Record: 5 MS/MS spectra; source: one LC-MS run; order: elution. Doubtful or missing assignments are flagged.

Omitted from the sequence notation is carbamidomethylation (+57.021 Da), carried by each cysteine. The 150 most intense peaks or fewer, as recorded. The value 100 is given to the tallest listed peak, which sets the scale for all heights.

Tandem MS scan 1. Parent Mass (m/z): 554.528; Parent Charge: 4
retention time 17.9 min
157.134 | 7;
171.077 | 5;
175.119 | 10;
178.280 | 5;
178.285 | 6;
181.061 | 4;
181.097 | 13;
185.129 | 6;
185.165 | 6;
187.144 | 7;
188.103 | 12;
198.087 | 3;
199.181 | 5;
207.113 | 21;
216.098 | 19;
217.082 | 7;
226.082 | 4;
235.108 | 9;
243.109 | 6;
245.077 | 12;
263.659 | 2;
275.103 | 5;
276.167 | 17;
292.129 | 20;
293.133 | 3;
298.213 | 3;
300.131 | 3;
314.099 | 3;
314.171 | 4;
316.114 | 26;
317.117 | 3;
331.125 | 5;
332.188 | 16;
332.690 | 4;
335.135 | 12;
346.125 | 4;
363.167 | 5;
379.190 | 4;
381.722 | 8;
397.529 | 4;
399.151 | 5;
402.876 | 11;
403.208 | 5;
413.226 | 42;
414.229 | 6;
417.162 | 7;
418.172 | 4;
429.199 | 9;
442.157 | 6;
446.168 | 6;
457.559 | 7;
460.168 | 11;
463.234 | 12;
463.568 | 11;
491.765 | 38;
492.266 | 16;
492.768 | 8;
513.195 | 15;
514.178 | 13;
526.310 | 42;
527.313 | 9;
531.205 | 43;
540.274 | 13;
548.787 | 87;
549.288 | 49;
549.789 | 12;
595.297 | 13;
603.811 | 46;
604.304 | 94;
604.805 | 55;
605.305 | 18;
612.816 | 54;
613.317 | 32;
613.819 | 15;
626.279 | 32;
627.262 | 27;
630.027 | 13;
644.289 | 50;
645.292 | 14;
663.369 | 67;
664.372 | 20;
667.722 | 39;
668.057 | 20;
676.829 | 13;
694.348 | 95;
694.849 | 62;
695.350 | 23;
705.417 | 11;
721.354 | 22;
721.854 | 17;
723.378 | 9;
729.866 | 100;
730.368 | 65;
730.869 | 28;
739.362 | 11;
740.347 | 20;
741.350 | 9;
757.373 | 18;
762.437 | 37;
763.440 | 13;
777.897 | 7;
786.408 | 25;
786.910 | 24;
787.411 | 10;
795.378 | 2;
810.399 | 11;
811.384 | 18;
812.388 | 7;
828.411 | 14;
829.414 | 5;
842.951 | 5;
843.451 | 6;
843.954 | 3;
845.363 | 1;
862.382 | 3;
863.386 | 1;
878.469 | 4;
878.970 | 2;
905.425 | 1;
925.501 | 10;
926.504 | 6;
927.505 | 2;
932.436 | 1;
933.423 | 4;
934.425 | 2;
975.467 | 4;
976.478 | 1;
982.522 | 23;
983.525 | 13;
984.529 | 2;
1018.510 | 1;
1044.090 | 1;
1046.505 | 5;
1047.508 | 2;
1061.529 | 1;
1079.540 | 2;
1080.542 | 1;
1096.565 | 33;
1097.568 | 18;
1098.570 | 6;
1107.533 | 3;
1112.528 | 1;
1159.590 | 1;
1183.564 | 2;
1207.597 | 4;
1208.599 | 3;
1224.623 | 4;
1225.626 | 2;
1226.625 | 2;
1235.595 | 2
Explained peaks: y1 +R (175.12); y2 +T (276.17); y3 +H (413.23); y4 +L (526.31); y4++ (263.66); y5 +H (663.37); y5++ (332.19); y6 +V (762.44); y6++ (381.72); y7 +Y (925.50); y8 +G (982.52); y8++ (491.77); y9 +N (1096.57); y9++ (548.79); y10 +Q (1224.62); y10++ (612.82); y11++ +Y (694.35); y11+++ (463.23); y12++ +A (729.87); y13++ +L (786.41); y14++ +L (842.95); y15++ +A (878.47); b2 +NT (216.10); b3 +D (331.13); b4 +E (460.17); b5 +A (531.21); b6 +L (644.29); b7 +L (757.37); b8 +A (828.41); y9-NH3 (1079.54); y9-NH3++ (540.27); y10-NH3 (1207.60); y10-H2O++ (603.81); y10-NH3++ (604.30); y12-NH3++ (721.35); y13-NH3++ (777.90); b2-H2O (198.09); b3-NH3 (314.10); b4-H2O (442.16); b5-H2O (513.20); b5-NH3 (514.18); b6-H2O (626.28); b6-NH3 (627.26); b7-H2O (739.36); b7-NH3 (740.35); b8-H2O (810.40); b8-NH3 (811.38); a2 (188.10); int. AL-CO (157.13); int. AL (185.13); int. AY-CO (207.11); int. TD (217.08); int. AY (235.11); int. QN (243.11); int. DE (245.08); int. YQ (292.13); int. ALL (298.21); int. QNG (300.13); int. EAL (314.17); int. DEA (316.11); int. NGY (335.14); int. TDE (346.13); int. AYQ (363.17); int. TDEA (417.16); int. DEAL (429.20); int. YQ iso1 (293.13); int. DEA iso1 (317.12); y5++ iso1 (332.69); y3 iso1 (414.23); y11+++ iso1 (463.57); y8++ iso1 (492.27); y8++ iso2 (492.77); y4 iso1 (527.31); y9++ iso1 (549.29); y9++ iso2 (549.79); y10-NH3++ iso1 (604.81); y10-NH3++ iso2 (605.31); y10++ iso1 (613.32); y10++ iso2 (613.82); b6 iso1 (645.29); y5 iso1 (664.37); y11++ iso1 (694.85); y11++ iso2 (695.35); y12-NH3++ iso1 (721.85); y12++ iso1 (730.37); y12++ iso2 (730.87); b7-NH3 iso1 (741.35); y6 iso1 (763.44); y13++ iso1 (786.91); y13++ iso2 (787.41); b8-NH3 iso1 (812.39); b8 iso1 (829.41); y14++ iso1 (843.45); y14++ iso2 (843.95); y15++ iso1 (878.97); y7 iso1 (926.50); y7 iso2 (927.51); y8 iso1 (983.53); y8 iso2 (984.53); y9-NH3 iso1 (1080.54); y9 iso1 (1097.57); y9 iso2 (1098.57); y10-NH3 iso1 (1208.60); y10 iso1 (1225.63); y10 iso2 (1226.63)
Candidate: NTDEALLAYQNGYVHLHTR
Conf.: 0.85
Could also be: DTNEALLAYQNGYVHLHTR (0.10)
The evidence is split between these peptides.
Molecular formula: C97H147N29O31
Bonds covered: 17 of 18
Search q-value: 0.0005
Precursor neutral mass: 2214.083 Da

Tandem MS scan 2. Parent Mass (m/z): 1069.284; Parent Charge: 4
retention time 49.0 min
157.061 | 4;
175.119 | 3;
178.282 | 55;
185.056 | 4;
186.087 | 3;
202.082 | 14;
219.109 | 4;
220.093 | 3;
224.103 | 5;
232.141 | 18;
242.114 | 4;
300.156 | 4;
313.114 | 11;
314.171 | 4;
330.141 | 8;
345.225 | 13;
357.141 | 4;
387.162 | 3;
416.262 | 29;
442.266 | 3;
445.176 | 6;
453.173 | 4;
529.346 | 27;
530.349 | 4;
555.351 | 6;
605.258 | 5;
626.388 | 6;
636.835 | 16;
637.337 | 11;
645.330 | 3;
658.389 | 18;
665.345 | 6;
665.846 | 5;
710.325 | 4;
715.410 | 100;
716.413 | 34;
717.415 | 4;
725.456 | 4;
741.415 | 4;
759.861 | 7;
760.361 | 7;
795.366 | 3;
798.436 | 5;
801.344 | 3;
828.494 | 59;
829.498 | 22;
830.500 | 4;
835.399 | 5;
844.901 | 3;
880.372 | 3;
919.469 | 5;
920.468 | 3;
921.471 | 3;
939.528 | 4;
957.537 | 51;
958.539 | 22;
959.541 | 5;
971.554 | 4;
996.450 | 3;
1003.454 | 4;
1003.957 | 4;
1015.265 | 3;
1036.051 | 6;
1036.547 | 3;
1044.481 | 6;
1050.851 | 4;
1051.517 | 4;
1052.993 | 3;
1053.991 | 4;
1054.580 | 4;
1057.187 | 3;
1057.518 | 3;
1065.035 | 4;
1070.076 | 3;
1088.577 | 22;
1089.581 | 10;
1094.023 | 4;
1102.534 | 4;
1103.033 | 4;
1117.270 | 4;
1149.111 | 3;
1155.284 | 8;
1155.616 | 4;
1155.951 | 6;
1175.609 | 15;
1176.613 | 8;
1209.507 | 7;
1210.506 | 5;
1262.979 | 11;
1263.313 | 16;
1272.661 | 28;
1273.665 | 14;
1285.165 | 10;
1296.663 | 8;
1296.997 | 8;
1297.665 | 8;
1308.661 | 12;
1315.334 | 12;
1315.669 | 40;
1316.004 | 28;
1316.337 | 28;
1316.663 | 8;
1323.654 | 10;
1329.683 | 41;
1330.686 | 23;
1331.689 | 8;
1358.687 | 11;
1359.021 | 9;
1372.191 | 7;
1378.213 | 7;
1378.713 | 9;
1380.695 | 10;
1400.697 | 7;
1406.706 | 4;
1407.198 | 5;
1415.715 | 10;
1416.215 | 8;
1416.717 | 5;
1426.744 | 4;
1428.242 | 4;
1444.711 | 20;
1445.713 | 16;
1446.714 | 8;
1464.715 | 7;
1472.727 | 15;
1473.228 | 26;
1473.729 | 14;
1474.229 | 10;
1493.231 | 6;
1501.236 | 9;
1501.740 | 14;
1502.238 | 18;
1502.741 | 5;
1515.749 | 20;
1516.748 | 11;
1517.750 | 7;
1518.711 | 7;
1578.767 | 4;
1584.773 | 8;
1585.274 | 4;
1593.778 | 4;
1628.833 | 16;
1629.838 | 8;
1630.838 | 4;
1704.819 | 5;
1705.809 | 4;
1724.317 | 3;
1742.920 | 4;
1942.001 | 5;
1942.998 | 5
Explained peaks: y1 +R (175.12); y2 +G (232.14); y3 +L (345.23); y4 +A (416.26); y5 +L (529.35); y6 +E (658.39); y7 +G (715.41); y8 +L (828.49); y9 +E (957.54); y10 +M (1088.58); y11 +S (1175.61); y12 +P (1272.66); y12++ (636.84); y13 +G (1329.68); y13++ (665.35); y14 +D (1444.71); y15 +A (1515.75); y16 +L (1628.83); y32+++ (1117.27); y33+++ +N (1155.28); y35+++ +CY (1262.98); y36+++ +T (1296.66); y37+++ +G (1315.67); b2 +SN (202.08); b3 +Q (330.14); b4 +G (387.16); b10 (1209.51); b10++ (605.26); b24++ (1323.65); b26++ +LA (1415.72); b30++ (1593.78); y9-H2O (939.53); b2-NH3 (185.06); b3-NH3 (313.11); b26-H2O++ (1406.71); b27-NH3++ (1464.72); b28-NH3++ (1493.23); b30-H2O++ (1584.77); precursor-NH3++++ (1065.04); int. QG (186.09); int. GPS-H2O (224.10); int. GPS (242.11); int. GEI (300.16); int. ELA (314.17); int. DGPS (357.14); int. PSME (445.18); y5 iso1 (530.35); y12++ iso1 (637.34); y13++ iso1 (665.85); y7 iso1 (716.41); y7 iso2 (717.42); y8 iso1 (829.50); y8 iso2 (830.50); y9 iso1 (958.54); y9 iso2 (959.54); y10 iso1 (1089.58); y33+++ iso1 (1155.62); y33+++ iso2 (1155.95); y11 iso1 (1176.61); b10 iso1 (1210.51); y35+++ iso1 (1263.31); y12 iso1 (1273.67); y36+++ iso1 (1297.00); y37+++ iso1 (1316.00); y37+++ iso2 (1316.34); y37+++ iso3 (1316.66); y13 iso1 (1330.69); y13 iso2 (1331.69); b26-H2O++ iso1 (1407.20); b26++ iso1 (1416.22); b26++ iso2 (1416.72); y14 iso1 (1445.71); y14 iso2 (1446.71); y15 iso1 (1516.75); y15 iso2 (1517.75); b30-H2O++ iso1 (1585.27); y16 iso1 (1629.84); y16 iso2 (1630.84)
Candidate: SNQGTCYNQRP(+15.99)IVSVGNEVVKGEILADGPSMELGELALGR
Conf.: 0.99
Molecular formula: C180H297N53O63S2
Bonds covered: 23 of 39
Precursor neutral mass: 4273.107 Da

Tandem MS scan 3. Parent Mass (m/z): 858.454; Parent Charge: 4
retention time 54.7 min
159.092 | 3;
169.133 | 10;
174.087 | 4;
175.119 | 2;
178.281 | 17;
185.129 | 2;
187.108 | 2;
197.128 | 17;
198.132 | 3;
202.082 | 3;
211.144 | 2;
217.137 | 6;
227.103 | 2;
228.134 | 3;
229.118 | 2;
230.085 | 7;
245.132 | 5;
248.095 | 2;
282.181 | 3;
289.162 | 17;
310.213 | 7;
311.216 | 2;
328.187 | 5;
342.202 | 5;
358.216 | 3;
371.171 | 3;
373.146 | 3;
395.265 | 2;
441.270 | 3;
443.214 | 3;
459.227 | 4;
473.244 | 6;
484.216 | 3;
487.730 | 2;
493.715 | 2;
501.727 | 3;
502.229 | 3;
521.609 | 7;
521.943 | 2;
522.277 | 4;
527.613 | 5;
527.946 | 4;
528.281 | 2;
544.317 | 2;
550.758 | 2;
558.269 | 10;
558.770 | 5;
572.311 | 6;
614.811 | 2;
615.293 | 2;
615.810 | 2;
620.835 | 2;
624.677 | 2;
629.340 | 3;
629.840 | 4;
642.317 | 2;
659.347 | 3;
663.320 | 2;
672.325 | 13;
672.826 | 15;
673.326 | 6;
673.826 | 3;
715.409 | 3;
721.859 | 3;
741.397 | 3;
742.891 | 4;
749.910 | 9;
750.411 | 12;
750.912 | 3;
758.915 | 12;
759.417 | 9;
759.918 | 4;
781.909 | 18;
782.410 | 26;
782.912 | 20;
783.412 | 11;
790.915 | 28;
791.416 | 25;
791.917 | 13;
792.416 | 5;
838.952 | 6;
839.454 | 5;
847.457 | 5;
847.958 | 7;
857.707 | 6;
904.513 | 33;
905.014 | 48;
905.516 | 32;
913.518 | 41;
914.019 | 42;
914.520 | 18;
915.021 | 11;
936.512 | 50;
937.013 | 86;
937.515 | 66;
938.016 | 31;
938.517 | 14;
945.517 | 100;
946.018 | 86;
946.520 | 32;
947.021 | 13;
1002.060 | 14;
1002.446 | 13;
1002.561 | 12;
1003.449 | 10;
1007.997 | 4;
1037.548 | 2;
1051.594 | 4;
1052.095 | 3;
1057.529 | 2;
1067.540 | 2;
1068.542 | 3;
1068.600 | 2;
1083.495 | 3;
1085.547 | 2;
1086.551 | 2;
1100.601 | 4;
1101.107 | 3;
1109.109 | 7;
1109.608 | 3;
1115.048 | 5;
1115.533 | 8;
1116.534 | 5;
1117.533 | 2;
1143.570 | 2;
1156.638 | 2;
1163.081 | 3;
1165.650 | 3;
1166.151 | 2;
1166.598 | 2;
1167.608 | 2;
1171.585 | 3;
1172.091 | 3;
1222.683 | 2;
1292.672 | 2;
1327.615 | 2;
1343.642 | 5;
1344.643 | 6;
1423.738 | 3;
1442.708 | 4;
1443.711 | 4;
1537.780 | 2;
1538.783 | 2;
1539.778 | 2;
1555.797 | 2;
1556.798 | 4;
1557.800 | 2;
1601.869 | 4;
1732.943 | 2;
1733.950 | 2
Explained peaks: y1 +R (175.12); y3 +GG (289.16); b2 +NS (202.08); b4 +GN (373.15); b9 (1002.45); b9++ (501.73); b10 +I (1115.53); b10++ (558.27); b11++ +L (614.81); b12 +D (1343.64); b12++ (672.33); b13 +V (1442.71); b13++ (721.86); b14 +L (1555.80); y11-CH4SO (1165.65); y15-CH4SO (1601.87); b5-NH3 (484.22); b12-H2O++ (663.32); b14-H2O (1537.78); a2 (174.09); immonium W (159.09); b9++ iso1 (502.23); b10++ iso1 (558.77); b12++ iso1 (672.83); b12++ iso2 (673.33); b12++ iso3 (673.83); b9 iso1 (1003.45); b10 iso1 (1116.53); b10 iso2 (1117.53); b12 iso1 (1344.64); b13 iso1 (1443.71); b14-H2O iso1 (1538.78); b14-H2O iso2 (1539.78); b14 iso1 (1556.80); b14 iso2 (1557.80)
Candidate: NSGNKPSWMILDVLPIIPPEIRPM(+15.99)AQLDGGR
Conf.: 0.90
Molecular formula: C152H248N42O44S2
Bonds covered: 10 of 30
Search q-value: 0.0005
Precursor neutral mass: 3429.787 Da

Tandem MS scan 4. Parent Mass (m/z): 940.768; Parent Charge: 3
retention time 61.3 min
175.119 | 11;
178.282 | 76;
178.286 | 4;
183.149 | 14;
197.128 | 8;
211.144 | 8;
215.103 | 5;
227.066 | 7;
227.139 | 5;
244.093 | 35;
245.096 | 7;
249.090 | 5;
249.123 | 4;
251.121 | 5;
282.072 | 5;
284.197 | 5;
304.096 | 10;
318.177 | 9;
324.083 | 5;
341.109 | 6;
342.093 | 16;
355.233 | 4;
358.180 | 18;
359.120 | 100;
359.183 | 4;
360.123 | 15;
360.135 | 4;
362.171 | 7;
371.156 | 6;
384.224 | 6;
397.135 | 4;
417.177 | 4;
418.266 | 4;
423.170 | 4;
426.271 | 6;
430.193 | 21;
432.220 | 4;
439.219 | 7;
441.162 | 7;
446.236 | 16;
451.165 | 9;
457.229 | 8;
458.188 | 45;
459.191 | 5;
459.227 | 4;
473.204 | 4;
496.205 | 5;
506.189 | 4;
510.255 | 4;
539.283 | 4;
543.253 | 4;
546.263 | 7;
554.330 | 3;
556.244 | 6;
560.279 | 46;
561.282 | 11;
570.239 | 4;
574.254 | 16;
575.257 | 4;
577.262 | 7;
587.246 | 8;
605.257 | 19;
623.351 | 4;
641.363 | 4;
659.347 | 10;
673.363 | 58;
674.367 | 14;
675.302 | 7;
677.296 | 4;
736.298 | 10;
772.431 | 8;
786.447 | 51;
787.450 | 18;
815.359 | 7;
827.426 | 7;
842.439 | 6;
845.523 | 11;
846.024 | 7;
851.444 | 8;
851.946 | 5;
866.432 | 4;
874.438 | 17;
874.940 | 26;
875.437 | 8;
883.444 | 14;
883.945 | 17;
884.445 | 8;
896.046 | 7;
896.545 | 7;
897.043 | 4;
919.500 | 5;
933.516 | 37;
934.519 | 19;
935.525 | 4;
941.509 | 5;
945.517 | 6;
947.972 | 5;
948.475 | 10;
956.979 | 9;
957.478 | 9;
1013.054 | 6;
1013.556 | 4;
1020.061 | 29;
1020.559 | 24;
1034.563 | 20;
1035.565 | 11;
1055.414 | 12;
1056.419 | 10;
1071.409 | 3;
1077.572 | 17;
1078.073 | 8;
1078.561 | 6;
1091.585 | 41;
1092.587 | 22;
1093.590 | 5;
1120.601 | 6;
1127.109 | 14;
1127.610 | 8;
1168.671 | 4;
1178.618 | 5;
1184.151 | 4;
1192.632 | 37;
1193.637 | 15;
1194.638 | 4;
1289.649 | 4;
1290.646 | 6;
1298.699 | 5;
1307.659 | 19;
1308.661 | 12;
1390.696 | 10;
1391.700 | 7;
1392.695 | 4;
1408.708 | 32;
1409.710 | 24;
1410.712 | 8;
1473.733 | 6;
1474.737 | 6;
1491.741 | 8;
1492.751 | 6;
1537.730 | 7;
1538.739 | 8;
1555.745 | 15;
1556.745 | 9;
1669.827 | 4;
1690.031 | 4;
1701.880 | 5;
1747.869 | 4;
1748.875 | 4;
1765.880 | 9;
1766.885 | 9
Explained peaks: y1 +R (175.12); y4 +GAE (432.22); y5 +N (546.26); y6 +I (659.35); y7 +I (772.43); y8 +F (919.50); y10 +GT (1077.57); y10++ (539.28); y11 +T (1178.62); b2 +DQ (244.09); b2-NH3 (227.07); b2 iso1 (245.10)
Candidate: DQEVFM(+15.99)GDFPIMTDTGTFIINGAER
Conf.: 0.45
Could also be: DQEVFMGDFPIM(+15.99)TDTGTFIINGAER (0.45)
Too few site-determining ions to place the modification firmly.
Precursor neutral mass: 2819.282 Da

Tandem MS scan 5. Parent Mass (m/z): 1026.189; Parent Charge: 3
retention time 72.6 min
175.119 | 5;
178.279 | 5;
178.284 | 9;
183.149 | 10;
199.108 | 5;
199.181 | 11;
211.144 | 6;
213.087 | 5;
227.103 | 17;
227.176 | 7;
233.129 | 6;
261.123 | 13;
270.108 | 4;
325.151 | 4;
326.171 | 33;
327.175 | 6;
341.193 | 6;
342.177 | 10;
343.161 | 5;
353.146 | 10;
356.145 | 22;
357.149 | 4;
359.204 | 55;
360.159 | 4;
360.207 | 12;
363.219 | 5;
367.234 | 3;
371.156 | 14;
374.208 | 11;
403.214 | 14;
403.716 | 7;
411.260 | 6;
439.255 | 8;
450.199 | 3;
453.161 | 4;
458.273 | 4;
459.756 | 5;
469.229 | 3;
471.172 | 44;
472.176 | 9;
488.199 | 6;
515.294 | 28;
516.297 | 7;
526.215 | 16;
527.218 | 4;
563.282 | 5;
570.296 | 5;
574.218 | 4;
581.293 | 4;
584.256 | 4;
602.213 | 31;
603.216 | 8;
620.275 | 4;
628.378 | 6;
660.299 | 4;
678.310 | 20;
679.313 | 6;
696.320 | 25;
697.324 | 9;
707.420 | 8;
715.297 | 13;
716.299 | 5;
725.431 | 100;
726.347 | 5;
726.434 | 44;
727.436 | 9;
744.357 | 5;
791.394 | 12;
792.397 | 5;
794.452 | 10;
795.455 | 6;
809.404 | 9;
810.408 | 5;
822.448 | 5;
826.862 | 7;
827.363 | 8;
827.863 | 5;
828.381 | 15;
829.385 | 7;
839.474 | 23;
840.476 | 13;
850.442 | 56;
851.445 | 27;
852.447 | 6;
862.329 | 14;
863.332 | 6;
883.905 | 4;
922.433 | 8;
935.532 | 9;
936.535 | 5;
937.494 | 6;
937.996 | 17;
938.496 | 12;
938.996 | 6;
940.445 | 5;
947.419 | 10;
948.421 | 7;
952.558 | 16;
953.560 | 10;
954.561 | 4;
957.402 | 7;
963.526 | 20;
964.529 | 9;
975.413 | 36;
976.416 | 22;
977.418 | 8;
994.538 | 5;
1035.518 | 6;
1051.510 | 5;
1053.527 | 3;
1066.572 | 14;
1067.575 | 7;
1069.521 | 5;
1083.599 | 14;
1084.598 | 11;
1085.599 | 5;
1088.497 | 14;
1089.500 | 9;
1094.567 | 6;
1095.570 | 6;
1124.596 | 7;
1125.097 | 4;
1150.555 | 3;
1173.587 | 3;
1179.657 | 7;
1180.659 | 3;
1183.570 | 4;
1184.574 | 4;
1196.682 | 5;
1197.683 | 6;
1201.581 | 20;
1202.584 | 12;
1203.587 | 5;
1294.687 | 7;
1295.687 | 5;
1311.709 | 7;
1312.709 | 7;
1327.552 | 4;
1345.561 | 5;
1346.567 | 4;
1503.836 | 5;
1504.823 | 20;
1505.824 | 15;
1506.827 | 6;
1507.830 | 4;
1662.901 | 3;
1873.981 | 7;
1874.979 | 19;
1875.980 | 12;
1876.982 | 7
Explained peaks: y1 +R (175.12); y3 +PS (359.20); y4 +V (458.27); y5 +G (515.29); y6 +L (628.38); y7 +P (725.43); y7++ (363.22); y8 +N (839.47); y9 +L (952.56); y10 +M (1083.60); y11 +I (1196.68); y12 +D (1311.71); b2 +IL (227.18); b7 (828.38); y3-H2O (341.19); y3-NH3 (342.18); y7-H2O (707.42); y8-NH3 (822.45); y9-NH3 (935.53); y10-NH3 (1066.57); y11-NH3 (1179.66); y12-NH3 (1294.69); y14-H2O (1503.84); y14-NH3 (1504.82); y16-NH3 (1662.90); y18-H2O (1873.98); y18-NH3 (1874.98); y18-H2O++ (937.49); y18-NH3++ (938.00); y19-NH3++ (994.54); a2 (199.18); int. PDG (270.11); int. LPD (326.17); int. PEE (356.15); int. DIM (360.16); int. PLGV (367.23); int. PDGT (371.16); int. PIDI (439.26); int. LPEE (469.23); int. PEED (471.17); int. PFLPD (570.30); int. PDGTPI (581.29); int. PEEDM (602.21); int. LPD iso1 (327.18); int. PEE iso1 (357.15); y3 iso1 (360.21); int. PEED iso1 (472.18); y5 iso1 (516.30); int. PEEDM iso1 (603.22); y7 iso1 (726.43); y7 iso2 (727.44); b7 iso1 (829.39); y8 iso1 (840.48); y9-NH3 iso1 (936.54); y18-NH3++ iso1 (938.50); y18-NH3++ iso2 (939.00); y9 iso1 (953.56); y9 iso2 (954.56); y10-NH3 iso1 (1067.58); y10 iso1 (1084.60); y10 iso2 (1085.60); y11-NH3 iso1 (1180.66); y11 iso1 (1197.68); y12-NH3 iso1 (1295.69); y12 iso1 (1312.71); y14-NH3 iso1 (1505.82); y14-NH3 iso2 (1506.83); y14-NH3 iso3 (1507.83); y18-NH3 iso1 (1875.98); y18-NH3 iso2 (1876.98)
Candidate: ILPEEDMPFLPDGTPIDIMLNPLGVPSR
Conf.: 0.90
Molecular formula: C139H222N32O42S2
Bonds covered: 13 of 27
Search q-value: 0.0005
Precursor neutral mass: 3075.545 Da

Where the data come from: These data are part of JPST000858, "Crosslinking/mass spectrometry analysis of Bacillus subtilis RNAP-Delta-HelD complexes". Experimental condition: organism: Bacillus subtilis; material: purified RNA polymerase complex; genotype: RNAP from helD and rpoE (delta) deletion strain; treatment: none (RNAP alone); extract: SEC-enriched crosslinked peptides; fraction: SEC fraction 5. Proteins were subjected to digestion with trypsin. Analysis was carried out on Orbitrap Fusion Lumos.